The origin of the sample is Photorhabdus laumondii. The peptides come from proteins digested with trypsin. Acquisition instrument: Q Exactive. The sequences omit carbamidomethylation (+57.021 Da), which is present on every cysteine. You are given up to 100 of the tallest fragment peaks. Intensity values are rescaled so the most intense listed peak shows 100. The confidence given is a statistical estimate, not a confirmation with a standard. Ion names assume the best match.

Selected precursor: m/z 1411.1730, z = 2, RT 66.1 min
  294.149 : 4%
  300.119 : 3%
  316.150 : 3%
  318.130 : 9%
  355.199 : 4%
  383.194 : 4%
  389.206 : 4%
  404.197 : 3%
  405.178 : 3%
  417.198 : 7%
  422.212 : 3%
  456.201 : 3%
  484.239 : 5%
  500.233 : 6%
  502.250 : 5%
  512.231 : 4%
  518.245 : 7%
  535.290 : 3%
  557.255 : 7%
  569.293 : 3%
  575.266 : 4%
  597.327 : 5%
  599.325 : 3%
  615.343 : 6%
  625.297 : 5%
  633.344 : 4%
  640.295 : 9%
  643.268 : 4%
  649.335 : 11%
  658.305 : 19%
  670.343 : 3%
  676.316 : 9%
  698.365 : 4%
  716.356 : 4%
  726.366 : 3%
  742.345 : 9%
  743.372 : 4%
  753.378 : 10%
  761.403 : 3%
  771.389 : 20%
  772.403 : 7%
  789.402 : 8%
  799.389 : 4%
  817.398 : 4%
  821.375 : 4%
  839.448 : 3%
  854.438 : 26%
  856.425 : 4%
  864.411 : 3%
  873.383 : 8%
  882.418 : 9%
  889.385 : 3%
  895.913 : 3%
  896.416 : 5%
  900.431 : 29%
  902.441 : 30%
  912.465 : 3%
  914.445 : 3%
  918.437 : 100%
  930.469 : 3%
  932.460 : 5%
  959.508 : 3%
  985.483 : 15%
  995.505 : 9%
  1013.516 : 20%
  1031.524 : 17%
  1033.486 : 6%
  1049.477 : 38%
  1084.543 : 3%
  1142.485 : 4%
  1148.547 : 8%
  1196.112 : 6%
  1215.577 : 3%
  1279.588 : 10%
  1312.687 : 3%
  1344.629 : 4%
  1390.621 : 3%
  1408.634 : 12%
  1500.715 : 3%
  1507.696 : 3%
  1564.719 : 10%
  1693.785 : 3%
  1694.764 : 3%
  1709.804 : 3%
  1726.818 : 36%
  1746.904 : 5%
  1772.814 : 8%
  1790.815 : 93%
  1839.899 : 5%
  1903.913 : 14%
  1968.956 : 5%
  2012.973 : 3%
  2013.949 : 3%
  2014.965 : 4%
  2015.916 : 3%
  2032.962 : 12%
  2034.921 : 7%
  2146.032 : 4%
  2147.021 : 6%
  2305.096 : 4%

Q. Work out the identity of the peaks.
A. 294.149 y2+, 300.119 b3-H2O+, 316.150 int TDV, 318.130 b3+, 383.194 int PEGV, 389.206 a4+, 404.197 y3-H2O+, 405.178 y3-NH3+, 417.198 b4+, 422.212 y3+, 500.233 b5-H2O+, 512.231 int PEGVE, 518.245 b5+, 535.290 y4+, 557.255 b6-H2O+, 575.266 b6+, 625.297 int PGDNIQ, 643.268 int PEGVEM, 649.335 y5+, 658.305 b7-H2O+, 676.316 b7+, 761.403 a8+, 771.389 b8-H2O+, 772.403 b8-H2O+ isotope, 789.402 b8+, 821.375 y7+, 854.438 y8-CH4SO+, 895.913 y16++, 896.416 y16++ isotope, 900.431 b9-H2O+, 918.437 b9+, 985.483 y9-CH4SO+, 1013.516 b10-H2O+, 1031.524 b10+, 1049.477 y9+, 1084.543 y10-CH4SO+, 1148.547 y10+, 1215.577 y11-CH4SO+, 1279.588 y11+, 1344.629 y12-CH4SO+, 1390.621 y12-H2O+, 1408.634 y12+, 1500.715 y14-CH4SO+, 1507.696 y13+, 1564.719 y14+, 1693.785 y15+, 1694.764 y15+ isotope, 1726.818 y16-CH4SO+, 1790.815 y16+, 1839.899 y17-CH4SO+, 1903.913 b18+, 1968.956 y18-CH4SO+, 2015.916 y18-NH3+, 2032.962 y18+, 2146.032 y19+, 2147.021 y19+ isotope

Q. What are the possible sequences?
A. TTDVTGTIELPEGVEMVMPGDNIQM[Oxidation]K
Confidence: very high